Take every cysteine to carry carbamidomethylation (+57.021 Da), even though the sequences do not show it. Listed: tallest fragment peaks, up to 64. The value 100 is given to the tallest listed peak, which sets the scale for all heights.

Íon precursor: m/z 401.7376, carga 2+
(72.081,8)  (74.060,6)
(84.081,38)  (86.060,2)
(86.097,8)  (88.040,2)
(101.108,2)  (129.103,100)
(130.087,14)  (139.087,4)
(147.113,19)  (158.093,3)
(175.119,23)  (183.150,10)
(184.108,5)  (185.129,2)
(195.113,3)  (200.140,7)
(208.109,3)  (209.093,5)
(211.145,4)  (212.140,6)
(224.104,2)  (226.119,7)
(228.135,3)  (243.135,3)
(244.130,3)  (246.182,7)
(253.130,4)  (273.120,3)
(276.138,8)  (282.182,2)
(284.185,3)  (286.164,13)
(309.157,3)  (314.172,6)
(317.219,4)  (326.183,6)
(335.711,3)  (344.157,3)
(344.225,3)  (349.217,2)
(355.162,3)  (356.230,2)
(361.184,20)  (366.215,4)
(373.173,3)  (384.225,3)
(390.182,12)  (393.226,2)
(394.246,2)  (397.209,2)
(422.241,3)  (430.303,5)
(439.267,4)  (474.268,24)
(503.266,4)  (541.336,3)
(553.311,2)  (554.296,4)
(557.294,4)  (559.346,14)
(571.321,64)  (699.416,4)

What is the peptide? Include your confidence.
KN(deam)EAIVK
How sure: high, 98%

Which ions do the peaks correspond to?
Imm-V = 72.08 | Imm-K-NH3 = 84.08 | Imm-L/I = 86.10 | a1 = 101.11 | y1-H2O = 129.10 | y1-NH3 = 130.09 | y1 = 147.11 | b2-H2O = 226.12 | b2 = 244.13 | y2 = 246.18 | b3-H2O = 355.16 | b3 = 373.17 | p-NH3(2+) = 393.23 | y4 = 430.30 | y5-H2O = 541.34 | b5 = 557.29 | y5 = 559.35

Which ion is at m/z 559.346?
The ion observed at m/z 559.346 is y5. It represents the last 5 residues (EAIVK), charge 1+.